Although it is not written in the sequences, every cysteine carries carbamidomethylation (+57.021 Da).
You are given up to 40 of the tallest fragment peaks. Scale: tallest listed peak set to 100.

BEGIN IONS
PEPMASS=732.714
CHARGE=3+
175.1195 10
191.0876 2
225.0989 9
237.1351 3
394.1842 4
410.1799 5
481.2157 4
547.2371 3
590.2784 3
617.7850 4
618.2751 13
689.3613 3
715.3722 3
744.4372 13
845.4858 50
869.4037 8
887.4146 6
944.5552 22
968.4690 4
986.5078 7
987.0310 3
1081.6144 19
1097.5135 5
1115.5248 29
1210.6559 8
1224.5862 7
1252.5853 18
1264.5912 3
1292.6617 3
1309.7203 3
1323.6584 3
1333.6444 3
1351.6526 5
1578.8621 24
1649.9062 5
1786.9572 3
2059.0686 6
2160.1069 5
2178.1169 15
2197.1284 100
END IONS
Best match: HSGGAHAPATVEHVTGAQSLIR
Posterior probability: 0.99
Modified residues: none
Formula: C93H150N32O30
Monoisotopic mass: 2195.1196 Da
Share of listed intensity explained: 66%
Protein match: Acetolactate synthase (ilvB2, A0ABY3YXL5)
Organism: Streptomyces rimosus
Precursor neutral mass: 2195.120 Da
Marked peaks:
| m/z | ion |
|---|---|
| 175.1195 | y1 |
| 744.4372 | y7 |
| 845.4858 | y8 |
| 944.5552 | y9 |
| 1081.6144 | y10 |
| 1210.6559 | y11 |
| 1309.7203 | y12 |
| 1578.8621 | y15 |
| 1649.9062 | y16 |
| 1786.9572 | y17 |
| 2059.0686 | y21 |
| 225.0989 | b2 |
| 410.1799 | b5 |
| 547.2371 | b6 |
| 618.2751 | b7 |
| 887.4146 | b10 |
| 1115.5248 | b12 |
| 1252.5853 | b13 |
| 1351.6526 | b14 |
| 869.4037 | b10-H2O |
| 968.4690 | b11-H2O |
| 1097.5135 | b12-H2O |
| 617.7850 | b13-H2O 2+ |
| 1333.6444 | b14-H2O |
| 590.2784 | a7 |
| 1224.5862 | a13 |
| 1323.6584 | a14 |
| 237.1351 | int(HV) |

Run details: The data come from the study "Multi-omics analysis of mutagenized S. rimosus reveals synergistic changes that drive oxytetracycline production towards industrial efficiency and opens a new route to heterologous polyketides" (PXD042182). The sample derives from Streptomyces rimosus subsp. rimosus. Glass-bead lysis in ammonium bicarbonate, trifluoroethanol, DTT/iodoacetamide, trypsin digestion, SepPak cleanup; nanoLC C18 67 min gradient on Q Exactive Plus, data-dependent top 10 HCD; MaxQuant label-free quantification. Sample conditions: material: cells. The protein sample was treated with trypsin for digestion. Fragment peaks have been charge-reduced to 1+ wherever their charge could be determined.